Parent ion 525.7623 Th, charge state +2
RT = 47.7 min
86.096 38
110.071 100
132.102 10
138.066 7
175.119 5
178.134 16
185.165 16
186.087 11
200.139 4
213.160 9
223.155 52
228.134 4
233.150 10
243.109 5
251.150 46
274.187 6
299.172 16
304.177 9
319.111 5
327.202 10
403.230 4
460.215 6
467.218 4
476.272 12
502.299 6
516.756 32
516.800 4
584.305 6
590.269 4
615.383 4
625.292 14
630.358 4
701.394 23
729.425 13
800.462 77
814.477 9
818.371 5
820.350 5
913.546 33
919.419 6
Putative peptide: VLNQESM(ox)TL (very strong, 99%)
Modifications: oxidation on M7
Chemical formula: C43H75N11O17S
Intensity explained: 23%
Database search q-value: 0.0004
Species: Homo sapiens
Observed mass: 1049.510 Da
Residues the ladder does not order: V1-L2, Q4-E5, S6-M7
Peak labels: 86.096 = imm(L/I), 516.756 = prec-H2O++, 185.165 = a2, 132.102 = y1, 327.202 = b3, 233.150 = y2, 213.160 = b2, 919.419 = b8, 584.305 = b5, 818.371 = b7, 820.350 = y7-H2O, 467.218 = y4
Further peaks fit a co-eluting peptide: HLANIVERV [z=2] - 251.150 = b2, 274.187 = y2, 403.230 = y3, 502.299 = y4, 615.383 = y5, 729.425 = y6, 800.462 = y7, 913.546 = y8

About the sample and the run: Biological source: Homo sapiens. Sample conditions: run type: fraction series; strain: SK-N-MC expressing HLA-A*02:01; material: cells; health: Ewing sarcoma; treatment: interferon gamma; dose: 100 IU/mL; time: 24 h; extract: HLA class I peptides (bb7.2 immunoprecipitation); fraction: 8. Protease: none. The instrument in this experiment was Orbitrap Fusion; ions were fragmented by HCD.